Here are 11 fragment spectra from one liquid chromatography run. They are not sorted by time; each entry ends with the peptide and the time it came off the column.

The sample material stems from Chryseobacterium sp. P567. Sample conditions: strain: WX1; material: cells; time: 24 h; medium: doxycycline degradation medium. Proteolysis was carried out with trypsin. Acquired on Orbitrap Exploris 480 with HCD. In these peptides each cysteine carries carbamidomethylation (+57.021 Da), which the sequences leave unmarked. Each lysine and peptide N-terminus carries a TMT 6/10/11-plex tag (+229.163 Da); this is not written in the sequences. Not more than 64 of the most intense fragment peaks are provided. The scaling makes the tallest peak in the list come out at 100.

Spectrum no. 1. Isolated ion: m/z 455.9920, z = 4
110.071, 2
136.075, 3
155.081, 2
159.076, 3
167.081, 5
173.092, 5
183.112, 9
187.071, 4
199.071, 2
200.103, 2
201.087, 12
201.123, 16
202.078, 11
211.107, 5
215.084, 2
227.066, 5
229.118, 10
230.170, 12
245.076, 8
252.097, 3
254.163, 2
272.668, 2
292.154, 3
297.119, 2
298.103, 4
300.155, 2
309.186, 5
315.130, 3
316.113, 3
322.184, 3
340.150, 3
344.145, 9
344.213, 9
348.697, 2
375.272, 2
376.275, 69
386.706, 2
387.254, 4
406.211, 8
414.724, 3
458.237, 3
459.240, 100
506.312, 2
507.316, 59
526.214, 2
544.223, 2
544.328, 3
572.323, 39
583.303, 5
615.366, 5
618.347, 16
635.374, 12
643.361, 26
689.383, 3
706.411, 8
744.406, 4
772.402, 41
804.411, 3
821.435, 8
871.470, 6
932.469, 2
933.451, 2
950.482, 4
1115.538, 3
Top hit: NDLAEVEDAQMK (near certain)
Peaks accounted for: {"b_2": 459.240, "y_1": 376.275, "y_2": 507.316, "b_5": 772.402, "b_3": 572.323, "b_4": 643.361, "y_3-NH3": 618.347, "DL-CO internal": 201.123, "tag ion": 230.170, "y_3": 635.374, "AE internal": 201.087, "DL internal": 229.118, "b_1": 344.213, "VED internal": 344.145, "ED internal": 245.076, "y_5": 821.435, "y_4": 706.411, "b_6": 871.470, "ED-H2O internal": 227.066, "a_4": 615.366, "AE-CO internal": 173.092, "DA internal": 187.071, "a_5": 744.406, "y_6": 950.482, "EDA-H2O internal": 298.103, "b_8": 1115.538, "DA-CO internal": 159.076, "a_3": 544.328, "y_4-NH3": 689.383, "EDA internal": 316.113, "DAQ internal": 315.130, "y_5-NH3": 804.411, "DLA internal": 300.155, "AQ internal": 200.103, "y_6-NH3": 933.451, "y_2 2+": 254.163, "y_6-H2O": 932.469}
Retention time: 29.9 min

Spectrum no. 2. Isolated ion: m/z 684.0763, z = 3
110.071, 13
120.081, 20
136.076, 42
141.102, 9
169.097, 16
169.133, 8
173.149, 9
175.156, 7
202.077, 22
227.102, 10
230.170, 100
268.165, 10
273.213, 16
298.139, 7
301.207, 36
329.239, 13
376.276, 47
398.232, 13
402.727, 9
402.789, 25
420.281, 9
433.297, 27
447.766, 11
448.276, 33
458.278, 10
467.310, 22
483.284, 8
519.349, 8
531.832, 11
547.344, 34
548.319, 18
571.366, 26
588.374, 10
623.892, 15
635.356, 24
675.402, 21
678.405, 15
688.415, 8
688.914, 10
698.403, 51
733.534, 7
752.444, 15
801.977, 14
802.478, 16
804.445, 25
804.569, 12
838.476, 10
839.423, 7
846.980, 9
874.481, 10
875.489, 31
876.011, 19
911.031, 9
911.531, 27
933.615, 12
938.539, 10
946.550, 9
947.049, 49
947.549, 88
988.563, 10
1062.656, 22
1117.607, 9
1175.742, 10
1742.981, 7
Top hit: AFVQEAIEEAKK (near certain)
Peaks accounted for: {"tag ion": 230.170, "y_1": 376.276, "b_1": 301.207, "b_3": 547.344, "b_2": 448.276, "b_6": 875.489, "y_3 2+": 402.789, "b_5": 804.445, "y_5": 1062.656, "y_4 2+": 467.310, "b_4": 675.402, "imm(F)": 120.081, "y_10 2+ isotope": 802.478, "a_1": 273.213, "y_7 2+": 623.892, "y_9 2+": 752.444, "prec-NH3 3+": 678.405, "y_10 2+": 801.977, "y_4": 933.615, "y_3": 804.569, "y_5 2+": 531.832, "y_6": 1175.742, "b_7": 988.563, "y_8 2+ isotope": 688.914, "y_6 2+": 588.374, "a_2": 420.281, "b_8": 1117.607, "y_8 2+": 688.415, "a_3": 519.349, "y_2": 733.534}
Retention time: 37.6 min

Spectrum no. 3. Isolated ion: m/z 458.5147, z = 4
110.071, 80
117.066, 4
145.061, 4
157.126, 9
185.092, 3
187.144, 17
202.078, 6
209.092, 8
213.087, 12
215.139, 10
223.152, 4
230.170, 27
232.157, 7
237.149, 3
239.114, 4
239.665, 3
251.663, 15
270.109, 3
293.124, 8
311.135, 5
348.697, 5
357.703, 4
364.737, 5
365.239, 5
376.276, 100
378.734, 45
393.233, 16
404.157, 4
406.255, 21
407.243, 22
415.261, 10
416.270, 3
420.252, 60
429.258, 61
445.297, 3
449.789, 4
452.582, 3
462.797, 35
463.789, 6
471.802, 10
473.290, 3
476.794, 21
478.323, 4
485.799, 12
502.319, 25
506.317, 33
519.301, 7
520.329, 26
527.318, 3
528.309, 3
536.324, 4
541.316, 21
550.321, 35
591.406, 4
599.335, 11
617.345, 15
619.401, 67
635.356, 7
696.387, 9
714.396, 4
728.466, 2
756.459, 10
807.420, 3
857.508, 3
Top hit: YILHTIEPDGSK (near certain)
Peaks accounted for: {"y_1": 376.276, "imm(H)": 110.071, "b_3": 619.401, "b_5 2+": 429.258, "b_5-H2O 2+": 420.252, "b_4 2+": 378.734, "b_7 2+": 550.321, "b_2": 506.317, "tag ion": 230.170, "y_3": 520.329, "y_3-H2O": 502.319, "b_7-H2O 2+": 541.316, "b_6-H2O 2+": 476.794, "TI-CO internal": 187.144, "b_1": 393.233, "y_3-H2O 2+": 251.663, "y_4-H2O": 617.345, "PD internal": 213.087, "b_6 2+": 485.799, "TI internal": 215.139, "b_4": 756.459, "y_4": 635.356, "y_2 2+": 232.157, "a_1": 365.239, "HT internal": 239.114, "a_2": 478.323, "y_5-H2O": 714.396, "y_5-H2O 2+": 357.703, "GS-CO internal": 117.066, "GS internal": 145.061, "a_3": 591.406, "y_2-H2O 2+": 223.152, "y_2-H2O": 445.297, "b_5": 857.508, "PDG internal": 270.109, "PD-CO internal": 185.092, "a_4": 728.466}
Retention time: 30.5 min

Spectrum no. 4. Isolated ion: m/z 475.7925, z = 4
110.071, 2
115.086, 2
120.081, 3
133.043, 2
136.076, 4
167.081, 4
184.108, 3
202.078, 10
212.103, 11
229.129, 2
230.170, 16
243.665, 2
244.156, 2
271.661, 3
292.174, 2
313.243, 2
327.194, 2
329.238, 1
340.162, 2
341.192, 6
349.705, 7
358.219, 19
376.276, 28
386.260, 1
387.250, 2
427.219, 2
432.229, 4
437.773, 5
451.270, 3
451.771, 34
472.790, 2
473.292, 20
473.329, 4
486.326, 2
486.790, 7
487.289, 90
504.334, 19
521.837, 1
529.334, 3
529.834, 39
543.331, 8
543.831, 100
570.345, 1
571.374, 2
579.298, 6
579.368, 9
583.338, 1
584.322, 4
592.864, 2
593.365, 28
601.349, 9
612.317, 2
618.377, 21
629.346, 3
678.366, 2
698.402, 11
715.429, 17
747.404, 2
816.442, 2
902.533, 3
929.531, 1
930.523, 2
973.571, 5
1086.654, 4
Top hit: EKGEALVPNQK (near certain)
Peaks accounted for: {"b_6 2+": 543.831, "b_5 2+": 487.289, "b_4 2+": 451.771, "y_1": 376.276, "b_7 2+": 593.365, "y_3": 618.377, "y_4 2+": 358.219, "y_2": 504.334, "y_4": 715.429, "tag ion": 230.170, "y_4-NH3": 698.402, "PN internal": 212.103, "y_3-NH3": 601.349, "y_4-NH3 2+": 349.705, "b_5": 973.571, "b_6": 1086.654, "PN-CO internal": 184.108, "b_4": 902.533, "y_2-H2O": 486.326, "b_3 2+": 387.250, "PNQ internal": 340.162, "y_2-NH3 2+": 244.156}
Retention time: 22.6 min

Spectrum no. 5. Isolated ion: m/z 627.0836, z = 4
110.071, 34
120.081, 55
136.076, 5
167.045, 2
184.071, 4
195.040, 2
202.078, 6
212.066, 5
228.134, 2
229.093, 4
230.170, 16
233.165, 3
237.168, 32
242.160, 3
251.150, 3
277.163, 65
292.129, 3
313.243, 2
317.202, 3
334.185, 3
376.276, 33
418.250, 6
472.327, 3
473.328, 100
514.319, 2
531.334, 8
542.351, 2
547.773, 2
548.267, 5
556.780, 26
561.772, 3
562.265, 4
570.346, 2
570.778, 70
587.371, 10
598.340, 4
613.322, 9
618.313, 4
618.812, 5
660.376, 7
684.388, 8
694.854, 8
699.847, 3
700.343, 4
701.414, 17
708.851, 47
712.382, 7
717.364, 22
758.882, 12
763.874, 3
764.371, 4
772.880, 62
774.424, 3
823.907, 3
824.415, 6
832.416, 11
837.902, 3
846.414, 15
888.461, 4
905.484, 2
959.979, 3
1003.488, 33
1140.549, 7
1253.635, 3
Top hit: STIENNDHLYQFINNPK (near certain)
Peaks accounted for: {"y_2": 473.328, "b_8 2+": 570.778, "b_11 2+": 772.880, "imm(F)": 120.081, "b_10 2+": 708.851, "imm(H)": 110.071, "y_1": 376.276, "b_7": 1003.488, "y_2 2+": 237.168, "y_4": 701.414, "tag ion": 230.170, "b_12 2+": 846.414, "y_3": 587.371, "b_3": 531.334, "y_4-NH3": 684.388, "b_4": 660.376, "b_8": 1140.549, "b_2": 418.250, "b_9-NH3 2+": 618.812, "imm(Y)": 136.076, "b_11-NH3 2+": 764.371, "NN internal": 229.093, "b_8-NH3 2+": 562.265, "b_10-NH3 2+": 700.343, "b_9-H2O 2+": 618.313, "b_6": 888.461, "b_10-H2O 2+": 699.847, "b_5": 774.424, "b_11-H2O 2+": 763.874, "YQ internal": 292.129, "b_14 2+": 959.979, "b_1": 317.202, "b_8-H2O 2+": 561.772, "HL internal": 251.150, "b_12-NH3 2+": 837.902, "b_9": 1253.635, "y_3-NH3": 570.346, "IN internal": 228.134}
Retention time: 32.9 min

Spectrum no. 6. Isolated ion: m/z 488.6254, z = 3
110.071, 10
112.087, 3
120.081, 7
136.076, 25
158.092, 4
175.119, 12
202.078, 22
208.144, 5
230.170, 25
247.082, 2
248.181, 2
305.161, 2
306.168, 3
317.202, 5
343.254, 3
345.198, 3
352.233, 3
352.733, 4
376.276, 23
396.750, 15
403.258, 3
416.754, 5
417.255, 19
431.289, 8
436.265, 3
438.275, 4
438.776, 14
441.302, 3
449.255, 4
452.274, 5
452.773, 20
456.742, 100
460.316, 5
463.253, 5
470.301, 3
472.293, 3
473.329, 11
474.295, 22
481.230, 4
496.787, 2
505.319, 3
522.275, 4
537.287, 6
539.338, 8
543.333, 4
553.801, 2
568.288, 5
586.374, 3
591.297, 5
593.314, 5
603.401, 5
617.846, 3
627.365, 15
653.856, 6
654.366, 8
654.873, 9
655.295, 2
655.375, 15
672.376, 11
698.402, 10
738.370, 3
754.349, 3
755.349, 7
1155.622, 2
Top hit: IEAEYRPK (very likely)
Peaks accounted for: {"imm(Y)": 136.076, "tag ion": 230.170, "y_1": 376.276, "y_4 2+": 396.750, "y_2": 473.329, "b_4": 672.376, "b_4-H2O": 654.366, "b_3": 543.333, "imm(R-NH3)": 112.087, "b_1": 343.254, "b_2": 472.293, "y_6 2+": 496.787}
Retention time: 20.8 min

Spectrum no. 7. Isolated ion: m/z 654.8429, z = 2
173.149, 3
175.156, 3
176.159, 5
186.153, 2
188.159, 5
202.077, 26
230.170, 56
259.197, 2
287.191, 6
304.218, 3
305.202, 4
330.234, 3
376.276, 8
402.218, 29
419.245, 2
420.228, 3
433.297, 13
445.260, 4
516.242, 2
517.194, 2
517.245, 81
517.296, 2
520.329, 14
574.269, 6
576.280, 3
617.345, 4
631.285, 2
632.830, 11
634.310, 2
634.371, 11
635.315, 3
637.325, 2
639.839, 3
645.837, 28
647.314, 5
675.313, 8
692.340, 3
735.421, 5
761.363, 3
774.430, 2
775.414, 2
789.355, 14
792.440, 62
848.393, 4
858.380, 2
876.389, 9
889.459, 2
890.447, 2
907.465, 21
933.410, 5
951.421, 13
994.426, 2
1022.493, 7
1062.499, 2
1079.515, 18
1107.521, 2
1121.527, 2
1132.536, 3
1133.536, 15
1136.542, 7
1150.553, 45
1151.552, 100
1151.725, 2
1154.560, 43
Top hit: GDDGTNSGK (near certain)
Peaks accounted for: {"b_3": 517.245, "y_6": 792.440, "tag ion": 230.170, "b_2": 402.218, "prec-H2O 2+": 645.837, "y_7": 907.465, "y_3": 520.329, "b_6": 789.355, "y_2": 433.297, "y_4": 634.371, "b_7": 876.389, "y_1": 376.276, "b_5": 675.313, "y_8": 1022.493, "b_1": 287.191, "b_4": 574.269, "b_8": 933.410, "a_5": 647.314, "y_5": 735.421, "y_4-NH3": 617.345, "a_7": 848.393, "a_6": 761.363, "y_6-H2O": 774.430, "b_7-H2O": 858.380, "y_7-NH3": 890.447, "y_6-NH3": 775.414, "a_1": 259.197, "y_7-H2O": 889.459}
Retention time: 10.4 min

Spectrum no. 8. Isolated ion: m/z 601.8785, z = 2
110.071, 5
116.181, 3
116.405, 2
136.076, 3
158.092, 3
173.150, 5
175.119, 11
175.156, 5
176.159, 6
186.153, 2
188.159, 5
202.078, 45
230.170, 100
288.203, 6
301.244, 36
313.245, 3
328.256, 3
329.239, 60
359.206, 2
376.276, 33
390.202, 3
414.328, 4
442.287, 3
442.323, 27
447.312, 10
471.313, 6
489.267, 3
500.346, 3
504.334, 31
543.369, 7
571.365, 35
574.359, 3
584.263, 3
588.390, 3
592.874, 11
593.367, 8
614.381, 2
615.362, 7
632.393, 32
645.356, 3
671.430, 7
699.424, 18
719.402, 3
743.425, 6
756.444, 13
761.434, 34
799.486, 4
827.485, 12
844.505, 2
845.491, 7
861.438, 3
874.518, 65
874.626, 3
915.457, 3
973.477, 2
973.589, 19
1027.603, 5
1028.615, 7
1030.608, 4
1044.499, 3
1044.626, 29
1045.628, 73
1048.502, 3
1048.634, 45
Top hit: VLEQGAK (near certain)
Peaks accounted for: {"tag ion": 230.170, "y_6": 874.518, "b_1": 329.239, "a_1": 301.244, "b_3": 571.365, "y_5": 761.434, "y_1": 376.276, "y_4": 632.393, "y_3": 504.334, "b_2": 442.323, "b_4": 699.424, "b_5": 756.444, "b_6": 827.485, "prec-H2O 2+": 592.874, "y_2": 447.312, "prec-NH3 2+": 593.367, "y_4-NH3": 615.362, "a_3": 543.369, "a_4": 671.430, "y_5-H2O": 743.425, "a_2": 414.328, "a_6": 799.486, "y_4-H2O": 614.381}
Retention time: 20.8 min

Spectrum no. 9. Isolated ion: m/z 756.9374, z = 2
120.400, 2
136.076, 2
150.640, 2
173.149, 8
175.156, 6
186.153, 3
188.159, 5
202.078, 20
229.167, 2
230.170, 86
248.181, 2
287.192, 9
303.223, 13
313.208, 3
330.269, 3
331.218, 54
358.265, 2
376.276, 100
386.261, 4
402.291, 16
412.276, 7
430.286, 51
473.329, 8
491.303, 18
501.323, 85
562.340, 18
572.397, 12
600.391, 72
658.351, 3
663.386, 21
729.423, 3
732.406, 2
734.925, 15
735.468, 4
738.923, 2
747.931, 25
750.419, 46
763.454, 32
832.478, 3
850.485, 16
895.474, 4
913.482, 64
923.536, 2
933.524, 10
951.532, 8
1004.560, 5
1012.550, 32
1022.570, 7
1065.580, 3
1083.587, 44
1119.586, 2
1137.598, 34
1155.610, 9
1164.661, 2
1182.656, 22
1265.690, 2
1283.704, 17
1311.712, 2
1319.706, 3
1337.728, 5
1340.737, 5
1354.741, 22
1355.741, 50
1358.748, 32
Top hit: TVAVYSTADK (near certain)
Peaks accounted for: {"y_1": 376.276, "tag ion": 230.170, "b_3": 501.323, "b_4": 600.391, "y_6": 913.482, "b_1": 331.218, "b_2": 430.286, "y_5": 750.419, "y_8": 1083.587, "b_9": 1137.598, "b_5": 763.454, "y_7": 1012.550, "prec-H2O 2+": 747.931, "y_9": 1182.656, "y_4": 663.386, "y_3": 562.340, "y_2": 491.303, "a_2": 402.291, "b_6": 850.485, "a_1": 303.223, "a_4": 572.397, "b_7-H2O": 933.524, "b_7": 951.532, "a_3": 473.329, "b_8": 1022.570, "b_2-H2O": 412.276, "b_8-H2O": 1004.560, "y_6-H2O": 895.474, "b_6-H2O": 832.478, "y_8-H2O": 1065.580, "imm(Y)": 136.076, "b_9-H2O": 1119.586, "y_1-H2O": 358.265, "y_5-H2O": 732.406, "a_7": 923.536}
Retention time: 23.8 min

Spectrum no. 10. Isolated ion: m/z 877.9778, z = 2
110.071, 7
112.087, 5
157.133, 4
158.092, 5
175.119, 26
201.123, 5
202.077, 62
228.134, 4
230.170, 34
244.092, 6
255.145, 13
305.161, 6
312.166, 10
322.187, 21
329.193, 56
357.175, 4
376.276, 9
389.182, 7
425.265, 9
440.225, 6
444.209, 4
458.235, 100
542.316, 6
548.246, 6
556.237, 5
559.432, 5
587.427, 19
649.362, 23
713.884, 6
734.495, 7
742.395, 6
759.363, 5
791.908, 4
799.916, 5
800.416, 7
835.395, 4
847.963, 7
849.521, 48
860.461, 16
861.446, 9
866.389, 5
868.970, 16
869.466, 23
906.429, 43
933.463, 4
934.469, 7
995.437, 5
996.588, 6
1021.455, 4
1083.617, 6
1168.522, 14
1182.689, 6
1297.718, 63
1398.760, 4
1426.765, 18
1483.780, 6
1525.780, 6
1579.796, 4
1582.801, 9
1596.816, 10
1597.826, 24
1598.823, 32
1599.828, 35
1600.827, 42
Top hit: KFDFSVDEGPR (near certain)
Peaks accounted for: {"y_4": 458.235, "b_7": 1297.718, "y_3": 329.193, "b_3": 849.521, "y_8": 906.429, "tag ion": 230.170, "y_1": 175.119, "b_7 2+": 649.362, "prec-NH3 2+": 869.466, "b_1": 587.427, "b_8": 1426.765, "prec-H2O 2+": 868.970, "y_10": 1168.522, "y_2-NH3": 255.145, "y_3-NH3": 312.166, "b_2": 734.495, "b_9 2+": 742.395, "b_8 2+": 713.884, "y_4-H2O": 440.225, "b_5": 1083.617, "b_9": 1483.780, "b_5 2+": 542.316, "b_4": 996.588, "b_6": 1182.689, "a_1": 559.432, "y_5-NH3": 556.237, "y_1-NH3": 158.092, "y_7": 759.363, "imm(R-NH3)": 112.087, "y_9": 1021.455, "a_8": 1398.760}
Retention time: 31.1 min

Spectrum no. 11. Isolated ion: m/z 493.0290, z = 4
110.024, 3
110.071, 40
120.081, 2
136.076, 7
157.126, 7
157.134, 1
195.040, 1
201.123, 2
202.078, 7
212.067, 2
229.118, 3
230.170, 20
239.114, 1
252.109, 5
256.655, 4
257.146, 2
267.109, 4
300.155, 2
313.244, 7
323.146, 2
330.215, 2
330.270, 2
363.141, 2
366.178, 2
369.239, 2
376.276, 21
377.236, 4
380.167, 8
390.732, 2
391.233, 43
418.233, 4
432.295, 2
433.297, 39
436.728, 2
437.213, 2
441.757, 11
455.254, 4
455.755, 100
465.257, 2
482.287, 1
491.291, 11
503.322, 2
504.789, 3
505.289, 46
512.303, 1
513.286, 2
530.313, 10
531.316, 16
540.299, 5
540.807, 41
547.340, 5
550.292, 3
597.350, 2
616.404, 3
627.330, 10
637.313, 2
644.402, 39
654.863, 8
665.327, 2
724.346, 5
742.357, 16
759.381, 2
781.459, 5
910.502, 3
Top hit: GMLIHEVALDNNGK (near certain)
Peaks accounted for: {"b_6 2+": 455.755, "b_7 2+": 505.289, "b_5 2+": 391.233, "b_8 2+": 540.807, "imm(H)": 110.071, "y_2": 433.297, "b_4": 644.402, "y_1": 376.276, "tag ion": 230.170, "b_3": 531.316, "b_10 2+": 654.863, "b_5": 781.459, "y_3": 547.340, "HE internal": 267.109, "b_2": 418.233, "a_4": 616.404, "EV internal": 229.118, "b_6": 910.502, "HEVA internal": 437.213, "y_5-NH3": 759.381, "a_3": 503.322, "b_9 2+": 597.350, "HEV internal": 366.178, "EV-CO internal": 201.123, "EVA internal": 300.155, "HE-CO internal": 239.114}
Retention time: 31.5 min